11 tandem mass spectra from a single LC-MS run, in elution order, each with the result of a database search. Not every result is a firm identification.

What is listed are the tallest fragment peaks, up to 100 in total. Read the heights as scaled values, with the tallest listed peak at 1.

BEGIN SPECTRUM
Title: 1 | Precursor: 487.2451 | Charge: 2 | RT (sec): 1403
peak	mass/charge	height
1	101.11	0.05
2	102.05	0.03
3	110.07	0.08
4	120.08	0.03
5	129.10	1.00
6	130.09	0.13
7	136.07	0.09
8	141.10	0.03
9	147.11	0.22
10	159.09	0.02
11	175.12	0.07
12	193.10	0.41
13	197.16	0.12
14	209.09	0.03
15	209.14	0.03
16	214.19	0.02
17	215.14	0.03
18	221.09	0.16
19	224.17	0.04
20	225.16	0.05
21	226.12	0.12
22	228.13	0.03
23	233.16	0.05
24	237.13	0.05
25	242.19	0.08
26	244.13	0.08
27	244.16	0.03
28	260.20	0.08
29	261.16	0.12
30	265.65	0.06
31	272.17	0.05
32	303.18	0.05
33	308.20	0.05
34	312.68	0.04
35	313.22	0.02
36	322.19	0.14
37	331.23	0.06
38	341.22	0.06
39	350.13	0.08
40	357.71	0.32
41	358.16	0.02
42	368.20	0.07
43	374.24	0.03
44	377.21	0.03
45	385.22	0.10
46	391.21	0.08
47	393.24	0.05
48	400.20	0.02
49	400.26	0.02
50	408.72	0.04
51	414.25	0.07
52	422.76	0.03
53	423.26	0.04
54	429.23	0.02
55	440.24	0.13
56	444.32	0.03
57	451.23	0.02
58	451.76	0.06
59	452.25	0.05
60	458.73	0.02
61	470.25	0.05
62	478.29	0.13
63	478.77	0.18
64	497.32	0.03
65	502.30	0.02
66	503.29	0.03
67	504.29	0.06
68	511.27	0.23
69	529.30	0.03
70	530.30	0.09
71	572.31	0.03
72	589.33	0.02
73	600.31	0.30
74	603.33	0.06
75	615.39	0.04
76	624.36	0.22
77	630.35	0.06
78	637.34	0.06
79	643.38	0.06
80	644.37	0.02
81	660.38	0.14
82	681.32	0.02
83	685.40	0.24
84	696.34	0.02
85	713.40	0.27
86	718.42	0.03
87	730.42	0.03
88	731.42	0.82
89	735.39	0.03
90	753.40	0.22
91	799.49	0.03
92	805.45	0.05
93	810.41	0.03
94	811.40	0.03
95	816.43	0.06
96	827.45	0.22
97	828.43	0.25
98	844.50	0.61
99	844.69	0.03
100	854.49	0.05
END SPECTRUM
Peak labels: 175.12 y1 +R, 303.18 y2 +Q, 440.24 y3 +H, 511.27 y4 +A, 624.36 y5 +L, 312.68 y5++, 753.40 y6 +E, 377.21 y6++, 458.73 y7++ +Y, 221.09 b2 +GY, 350.13 b3 +E, 735.39 y6-H2O, 368.20 y6-H2O++, 193.10 a2, 102.05 Imm-E, 110.07 Imm-H, 136.07 Imm-Y
Call: GYELAHQR
Assignment confidence: confident
Mods: none
Bonds covered: 7 of 7
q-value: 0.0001
Neutral mass: 972.476 Da
Another precursor seems to contribute: RIDTNLNK (2+, m/z 487.27): 147.11 y1, 261.16 y2, 374.24 y3, 385.22 b3, 589.33 y5, 600.31 b5, 713.40 b6

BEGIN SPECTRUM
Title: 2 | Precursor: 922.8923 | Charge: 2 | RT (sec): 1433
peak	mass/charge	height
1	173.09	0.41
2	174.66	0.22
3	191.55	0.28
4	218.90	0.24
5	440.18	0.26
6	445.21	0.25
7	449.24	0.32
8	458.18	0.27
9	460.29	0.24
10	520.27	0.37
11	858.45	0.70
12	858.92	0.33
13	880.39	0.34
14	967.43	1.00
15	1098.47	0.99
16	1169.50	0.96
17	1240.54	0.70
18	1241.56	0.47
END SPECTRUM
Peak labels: 449.24 y5, 520.27 y6 +A, 880.39 y10, 967.43 y11 +S, 1098.47 y12 +M, 1169.50 y13 +A, 1240.54 y14 +A, 173.09 b2 +TA
Call: TAEDSTAAMSSDSAAGSSAK
Assignment confidence: fairly confident
Mods: none
Bonds covered: 8 of 19
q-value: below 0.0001
Protein match: RNA-binding protein 47 (RBM47, A0AV96)
Neutral mass: 1843.770 Da

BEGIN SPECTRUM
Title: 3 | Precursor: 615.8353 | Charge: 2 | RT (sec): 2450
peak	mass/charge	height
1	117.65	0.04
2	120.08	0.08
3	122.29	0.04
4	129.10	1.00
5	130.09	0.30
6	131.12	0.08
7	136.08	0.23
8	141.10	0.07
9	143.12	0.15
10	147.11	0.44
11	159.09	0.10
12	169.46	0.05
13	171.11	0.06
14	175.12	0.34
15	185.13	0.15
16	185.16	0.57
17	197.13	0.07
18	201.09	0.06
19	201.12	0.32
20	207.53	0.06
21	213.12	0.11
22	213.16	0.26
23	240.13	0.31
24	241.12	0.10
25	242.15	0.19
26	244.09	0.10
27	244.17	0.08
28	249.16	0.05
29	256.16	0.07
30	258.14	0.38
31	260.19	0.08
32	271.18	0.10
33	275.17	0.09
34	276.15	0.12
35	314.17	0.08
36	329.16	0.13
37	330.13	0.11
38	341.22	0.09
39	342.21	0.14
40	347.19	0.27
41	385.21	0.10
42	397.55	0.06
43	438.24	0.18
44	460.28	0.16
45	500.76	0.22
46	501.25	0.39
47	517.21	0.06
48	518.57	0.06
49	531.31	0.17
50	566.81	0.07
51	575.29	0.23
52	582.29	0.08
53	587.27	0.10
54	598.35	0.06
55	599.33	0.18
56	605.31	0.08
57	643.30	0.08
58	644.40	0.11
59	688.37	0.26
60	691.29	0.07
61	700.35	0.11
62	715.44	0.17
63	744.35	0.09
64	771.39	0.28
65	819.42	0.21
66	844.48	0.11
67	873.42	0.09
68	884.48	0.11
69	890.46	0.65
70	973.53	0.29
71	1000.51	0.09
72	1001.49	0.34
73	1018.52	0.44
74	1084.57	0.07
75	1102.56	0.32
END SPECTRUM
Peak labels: 147.11 y1 +K, 275.17 y2 +Q, 438.24 y3 +Y, 575.29 y4 +H, 688.37 y5 +L, 819.42 y6 +M, 890.46 y7 +A, 1018.52 y8 +Q, 213.16 b2 +VL, 341.22 b3 +Q, 1084.57 b9, 129.10 y1-H2O, 130.09 y1-NH3, 258.14 y2-NH3, 873.42 y7-NH3, 1001.49 y8-NH3, 501.25 y8-NH3++, 185.16 a2, 136.08 Imm-Y
Call: VLQAMLHYQK
Assignment confidence: confident
Mods: none
Bonds covered: 8 of 9
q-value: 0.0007
Protein match: Disheveled-associated activator of morphogenesis 1 (DAAM1, Q9Y4D1)
Neutral mass: 1229.656 Da

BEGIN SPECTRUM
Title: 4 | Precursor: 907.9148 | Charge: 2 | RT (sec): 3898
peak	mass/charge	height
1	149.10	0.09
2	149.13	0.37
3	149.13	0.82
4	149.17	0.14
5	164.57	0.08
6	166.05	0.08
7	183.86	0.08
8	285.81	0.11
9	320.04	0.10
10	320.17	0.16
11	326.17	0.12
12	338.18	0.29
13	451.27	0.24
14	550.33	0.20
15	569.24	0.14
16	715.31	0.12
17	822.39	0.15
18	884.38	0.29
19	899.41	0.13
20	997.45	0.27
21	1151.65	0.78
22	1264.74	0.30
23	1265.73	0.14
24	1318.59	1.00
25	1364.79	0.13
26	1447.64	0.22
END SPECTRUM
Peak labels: 569.24 y4, 884.38 y6 +WE, 997.45 y7 +L, 1318.59 y10 +PSH, 1447.64 y11 +E, 822.39 y13++ +PV, 715.31 y11-H2O++, 899.41 prec-NH3++
Call: NGPVEPSHLWEAYC[Carbamidomethyl]R
Assignment confidence: fairly confident
Mods: carbamidomethylation on C14
Bonds covered: 6 of 14
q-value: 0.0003
Protein match: Sorting nexin-19 (SNX19, Q92543)
Neutral mass: 1813.815 Da
Another precursor seems to contribute: ISHLVLPVQPENALKR (2+, m/z 907.53): 338.18 b3, 451.27 b4, 550.33 b5, 1151.65 y10

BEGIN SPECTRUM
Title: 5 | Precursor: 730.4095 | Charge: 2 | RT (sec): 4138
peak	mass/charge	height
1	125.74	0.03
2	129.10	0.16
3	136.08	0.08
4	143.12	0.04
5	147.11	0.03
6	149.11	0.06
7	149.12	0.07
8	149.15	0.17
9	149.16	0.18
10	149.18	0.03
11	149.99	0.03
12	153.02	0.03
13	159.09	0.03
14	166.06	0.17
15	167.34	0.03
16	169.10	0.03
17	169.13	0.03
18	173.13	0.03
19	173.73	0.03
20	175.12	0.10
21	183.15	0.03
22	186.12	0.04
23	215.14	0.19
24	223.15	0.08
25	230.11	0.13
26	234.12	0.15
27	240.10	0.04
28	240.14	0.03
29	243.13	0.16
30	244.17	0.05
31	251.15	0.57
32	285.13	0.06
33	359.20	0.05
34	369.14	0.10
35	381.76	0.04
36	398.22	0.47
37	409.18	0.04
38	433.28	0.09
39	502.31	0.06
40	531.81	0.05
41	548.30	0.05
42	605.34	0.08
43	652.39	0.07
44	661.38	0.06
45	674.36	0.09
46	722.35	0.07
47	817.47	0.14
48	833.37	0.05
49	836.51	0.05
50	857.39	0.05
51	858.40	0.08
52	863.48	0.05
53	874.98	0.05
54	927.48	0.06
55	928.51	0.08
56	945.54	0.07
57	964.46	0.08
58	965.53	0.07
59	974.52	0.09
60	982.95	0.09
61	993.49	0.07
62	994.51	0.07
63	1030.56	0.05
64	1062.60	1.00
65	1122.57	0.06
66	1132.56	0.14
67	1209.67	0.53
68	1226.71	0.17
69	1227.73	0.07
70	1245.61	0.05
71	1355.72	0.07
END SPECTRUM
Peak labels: 175.12 y1 +R, 652.39 y6, 836.51 y8 +AL, 1062.60 y10 +PE, 531.81 y10++, 1209.67 y11 +F, 605.34 y11++, 251.15 b2 +IH, 398.22 b3 +F, 223.15 a2
Call: IHFPEALGHVALR
Assignment confidence: fairly confident
Mods: none
Bonds covered: 5 of 12
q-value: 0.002
Protein match: Membrane-associated phosphatidylinositol transfer protein 1 (PITPNM1, O00562)
Neutral mass: 1458.804 Da

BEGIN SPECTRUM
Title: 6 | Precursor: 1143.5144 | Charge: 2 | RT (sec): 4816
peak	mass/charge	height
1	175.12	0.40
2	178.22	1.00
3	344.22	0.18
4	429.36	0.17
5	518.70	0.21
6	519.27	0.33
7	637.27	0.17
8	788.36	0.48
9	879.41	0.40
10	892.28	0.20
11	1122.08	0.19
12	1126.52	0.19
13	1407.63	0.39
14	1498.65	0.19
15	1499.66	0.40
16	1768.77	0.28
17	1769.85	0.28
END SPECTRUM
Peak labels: 175.12 y1 +R, 879.41 y7, 1498.65 y12, 519.27 b5, 788.36 b8 +PGD, 1407.63 b13
Call: SGFARPGDVEFEDFSQPMNR
Assignment confidence: tentative
Neutral mass: 2285.014 Da

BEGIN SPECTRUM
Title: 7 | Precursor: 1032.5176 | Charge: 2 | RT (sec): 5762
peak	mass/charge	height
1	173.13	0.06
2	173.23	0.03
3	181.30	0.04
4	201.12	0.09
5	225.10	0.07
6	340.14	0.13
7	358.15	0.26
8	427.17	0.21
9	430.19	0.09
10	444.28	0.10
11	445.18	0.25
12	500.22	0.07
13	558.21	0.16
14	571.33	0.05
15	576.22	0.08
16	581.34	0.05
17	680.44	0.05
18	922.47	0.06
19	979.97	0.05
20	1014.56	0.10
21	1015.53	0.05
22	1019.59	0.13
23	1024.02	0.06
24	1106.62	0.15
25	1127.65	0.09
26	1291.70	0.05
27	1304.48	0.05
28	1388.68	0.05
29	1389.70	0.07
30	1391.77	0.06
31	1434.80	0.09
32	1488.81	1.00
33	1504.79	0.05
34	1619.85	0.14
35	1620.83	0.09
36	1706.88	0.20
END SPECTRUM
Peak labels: 1014.56 y9, 1127.65 y10 +L, 1391.77 y12 +TY, 1488.81 y13 +P, 1619.85 y14 +M, 1706.88 y15 +S, 922.47 y16++ +H, 358.15 b3 +GYH, 445.18 b4 +S, 576.22 b5 +M, 340.14 b3-H2O, 427.17 b4-H2O, 558.21 b5-H2O, 225.10 int. HS
Call: GYHSMPTYLNSLNNAILR
Assignment confidence: fairly confident
Mods: none
Bonds covered: 7 of 17
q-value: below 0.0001
Protein match: ATP-binding cassette sub-family A member 2 (ABCA2, Q9BZC7)
Neutral mass: 2063.021 Da
Another precursor seems to contribute: TVNDLSSQLSPLDLHPSLK (2+, m/z 1032.55): 201.12 b2, 430.19 b4, 444.28 y4, 581.34 y5, 1019.59 y9, 1106.62 y10, 1434.80 y13

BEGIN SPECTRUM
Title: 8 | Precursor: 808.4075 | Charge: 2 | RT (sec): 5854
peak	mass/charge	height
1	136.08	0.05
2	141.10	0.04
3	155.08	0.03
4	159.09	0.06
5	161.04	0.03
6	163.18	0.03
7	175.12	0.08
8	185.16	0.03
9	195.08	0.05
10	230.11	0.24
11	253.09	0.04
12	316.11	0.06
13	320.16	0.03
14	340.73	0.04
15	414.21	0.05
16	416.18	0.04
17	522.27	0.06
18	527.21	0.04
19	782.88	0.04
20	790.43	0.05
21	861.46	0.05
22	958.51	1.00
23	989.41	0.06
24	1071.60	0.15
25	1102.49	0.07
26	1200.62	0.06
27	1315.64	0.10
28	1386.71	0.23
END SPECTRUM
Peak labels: 175.12 y1 +R, 790.43 y7, 861.46 y8 +A, 958.51 y9 +P, 1071.60 y10 +L, 1200.62 y11 +E, 1315.64 y12 +D, 1386.71 y13 +A, 230.11 b2 +TQ, 416.18 b4 +AD, 527.21 b5-H2O, 316.11 int. ADE
Call: TQADELPAC[Carbamidomethyl]LLSAAR
Assignment confidence: confident
Mods: carbamidomethylation on C9
Bonds covered: 8 of 14
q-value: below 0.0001
Protein match: Serine/threonine-protein kinase A-Raf (ARAF, P10398)
Neutral mass: 1614.800 Da

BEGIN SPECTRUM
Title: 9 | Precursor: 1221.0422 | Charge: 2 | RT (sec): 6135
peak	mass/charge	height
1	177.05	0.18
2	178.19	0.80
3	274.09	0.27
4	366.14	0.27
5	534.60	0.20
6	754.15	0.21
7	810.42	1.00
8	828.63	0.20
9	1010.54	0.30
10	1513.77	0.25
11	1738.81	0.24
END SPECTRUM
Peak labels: 810.42 y7, 1010.54 y9 +SL, 1738.81 y15
Call: WDC[Carbamidomethyl]QLFDSYSESLPANQQPR
Assignment confidence: tentative
Neutral mass: 2440.070 Da

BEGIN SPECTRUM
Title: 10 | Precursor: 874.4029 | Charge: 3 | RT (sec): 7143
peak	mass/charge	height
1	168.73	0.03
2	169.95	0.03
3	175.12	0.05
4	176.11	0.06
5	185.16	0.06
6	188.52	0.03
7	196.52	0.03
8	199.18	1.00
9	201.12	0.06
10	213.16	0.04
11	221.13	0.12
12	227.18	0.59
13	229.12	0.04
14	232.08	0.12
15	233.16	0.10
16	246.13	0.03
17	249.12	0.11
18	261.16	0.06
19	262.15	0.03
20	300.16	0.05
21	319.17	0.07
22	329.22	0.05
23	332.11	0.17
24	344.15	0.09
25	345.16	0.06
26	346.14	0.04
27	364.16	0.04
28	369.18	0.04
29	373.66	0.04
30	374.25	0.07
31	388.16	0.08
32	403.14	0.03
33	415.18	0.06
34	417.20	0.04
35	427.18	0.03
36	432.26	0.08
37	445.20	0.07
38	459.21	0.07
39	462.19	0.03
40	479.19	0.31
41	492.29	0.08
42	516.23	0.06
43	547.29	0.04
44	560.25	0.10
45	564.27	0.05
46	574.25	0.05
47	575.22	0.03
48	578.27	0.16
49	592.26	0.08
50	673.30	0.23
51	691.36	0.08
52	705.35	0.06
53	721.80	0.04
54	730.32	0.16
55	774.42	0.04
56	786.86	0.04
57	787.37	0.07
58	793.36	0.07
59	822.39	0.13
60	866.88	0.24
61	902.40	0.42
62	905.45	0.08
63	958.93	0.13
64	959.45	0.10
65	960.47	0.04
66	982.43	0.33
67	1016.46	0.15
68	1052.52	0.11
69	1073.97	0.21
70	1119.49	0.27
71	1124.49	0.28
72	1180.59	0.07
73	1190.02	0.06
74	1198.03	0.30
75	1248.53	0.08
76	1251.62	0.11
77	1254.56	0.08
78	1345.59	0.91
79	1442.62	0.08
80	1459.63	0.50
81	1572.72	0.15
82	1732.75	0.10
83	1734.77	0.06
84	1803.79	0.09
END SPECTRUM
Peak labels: 175.12 y1 +R, 262.15 y2 +S, 319.17 y3 +G, 578.27 y5 +VC[Carbamidomethyl], 691.36 y6 +L, 822.39 y7 +M, 982.43 y8 +C[Carbamidomethyl], 1119.49 y9 +H, 560.25 y9++, 1248.53 y10 +E, 1345.59 y11 +P, 673.30 y11++, 1459.63 y12 +N, 730.32 y12++, 1572.72 y13 +I, 786.86 y13++, 1732.75 y14 +C[Carbamidomethyl], 866.88 y14++, 1803.79 y15 +A, 902.40 y15++, 958.93 y16++ +I, 1016.46 y17++ +D, 1073.97 y18++ +D, 1124.49 y19++ +T, 1198.03 y20++ +F, 1254.56 y21++ +L, 227.18 b2 +IL, 374.25 b3 +F, 705.35 b6 +TDD, 1442.62 y12-NH3, 721.80 y12-NH3++, 199.18 a2, 185.16 int. LV-CO, 213.16 int. LV, 221.13 int. FT-CO, 229.12 int. DI, 232.08 int. AC[Carbamidomethyl], 249.12 int. FT, 300.16 int. DIA, 332.11 int. TDD, 344.15 int. DDI, 388.16 int. C[Carbamidomethyl]IN, 415.18 int. DDIA, 445.20 int. TDDI, 459.21 int. AC[Carbamidomethyl]IN, 787.37 y13++ isotope
Call: ILFTDDIAC[Carbamidomethyl]INPEHC[Carbamidomethyl]MLVC[Carbamidomethyl]GSR
Assignment confidence: confident
Mods: carbamidomethylation on C9, carbamidomethylation on C15 and carbamidomethylation on C19
Bonds covered: 20 of 21
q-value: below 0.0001
Protein match: Sodium/myo-inositol cotransporter (SLC5A3, P53794)
Neutral mass: 2620.187 Da

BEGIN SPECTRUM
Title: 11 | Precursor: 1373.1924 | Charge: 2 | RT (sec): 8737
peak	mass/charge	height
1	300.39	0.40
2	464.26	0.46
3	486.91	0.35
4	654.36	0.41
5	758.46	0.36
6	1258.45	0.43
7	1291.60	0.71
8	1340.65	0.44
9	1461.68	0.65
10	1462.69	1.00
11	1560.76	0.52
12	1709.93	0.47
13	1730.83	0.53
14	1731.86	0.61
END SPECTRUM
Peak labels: 654.36 y6, 1291.60 y12, 1461.68 y14 +GL, 1560.76 y15 +V, 1730.83 y17 +GL, 1462.69 y14 isotope
Call: ISIPMC[Carbamidomethyl]LSLGLVGLSFC[Carbamidomethyl]GADVGGFFK
Assignment confidence: tentative
Neutral mass: 2744.370 Da

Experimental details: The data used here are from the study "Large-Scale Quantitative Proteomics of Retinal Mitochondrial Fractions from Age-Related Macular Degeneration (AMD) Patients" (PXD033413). Taxonomy: Homo sapiens. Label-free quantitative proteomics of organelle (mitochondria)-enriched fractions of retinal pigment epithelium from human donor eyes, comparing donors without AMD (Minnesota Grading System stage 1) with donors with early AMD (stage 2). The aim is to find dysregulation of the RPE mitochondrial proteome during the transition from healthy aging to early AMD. Experimental condition: material: retinal pigment epithelium, organelle-enriched fraction; clinical group: no AMD (Minnesota Grading System stage 1). The protease used was trypsin. Data were collected on Orbitrap Fusion Lumos.